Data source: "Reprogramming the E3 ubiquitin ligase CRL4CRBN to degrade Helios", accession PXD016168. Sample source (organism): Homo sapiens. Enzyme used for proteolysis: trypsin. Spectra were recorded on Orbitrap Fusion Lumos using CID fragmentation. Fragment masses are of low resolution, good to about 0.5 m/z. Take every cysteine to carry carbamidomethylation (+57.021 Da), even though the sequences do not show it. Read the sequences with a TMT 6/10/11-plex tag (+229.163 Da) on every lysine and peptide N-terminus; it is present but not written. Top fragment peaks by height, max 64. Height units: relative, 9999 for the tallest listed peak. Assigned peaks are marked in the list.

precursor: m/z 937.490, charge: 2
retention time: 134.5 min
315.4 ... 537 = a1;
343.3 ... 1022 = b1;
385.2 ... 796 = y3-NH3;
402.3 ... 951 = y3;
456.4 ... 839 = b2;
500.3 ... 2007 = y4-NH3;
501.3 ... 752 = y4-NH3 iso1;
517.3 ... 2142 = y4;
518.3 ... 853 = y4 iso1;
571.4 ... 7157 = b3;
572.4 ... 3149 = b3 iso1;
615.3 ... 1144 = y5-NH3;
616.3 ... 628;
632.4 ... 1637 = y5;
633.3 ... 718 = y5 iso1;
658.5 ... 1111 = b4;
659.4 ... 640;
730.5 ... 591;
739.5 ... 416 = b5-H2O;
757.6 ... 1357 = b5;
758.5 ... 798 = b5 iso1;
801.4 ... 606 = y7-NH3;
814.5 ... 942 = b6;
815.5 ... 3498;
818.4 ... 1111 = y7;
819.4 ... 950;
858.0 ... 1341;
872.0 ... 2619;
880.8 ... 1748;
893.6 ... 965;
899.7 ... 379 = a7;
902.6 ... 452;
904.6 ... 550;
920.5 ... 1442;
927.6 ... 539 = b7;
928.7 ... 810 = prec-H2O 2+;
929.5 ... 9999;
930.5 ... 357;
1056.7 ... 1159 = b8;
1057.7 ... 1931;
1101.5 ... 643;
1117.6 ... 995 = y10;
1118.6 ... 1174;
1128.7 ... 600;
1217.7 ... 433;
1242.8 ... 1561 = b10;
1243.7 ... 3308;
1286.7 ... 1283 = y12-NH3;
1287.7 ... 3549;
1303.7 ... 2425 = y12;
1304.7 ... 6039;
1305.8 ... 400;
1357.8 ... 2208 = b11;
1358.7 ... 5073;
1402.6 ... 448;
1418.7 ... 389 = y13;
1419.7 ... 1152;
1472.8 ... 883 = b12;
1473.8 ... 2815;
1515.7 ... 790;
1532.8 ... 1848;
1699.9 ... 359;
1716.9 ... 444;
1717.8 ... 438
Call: ILDSVGIEADDDRLN
Confidence: near certain, 99%
Other contenders: n/a
Molecular formula: C76[13C]4H133N20[15N]O30; Theoretical neutral mass: 1872.9632 Da; Bond coverage: 11 of 14; Protein's organism: Homo sapiens; Specificity: one end was not made by the enzyme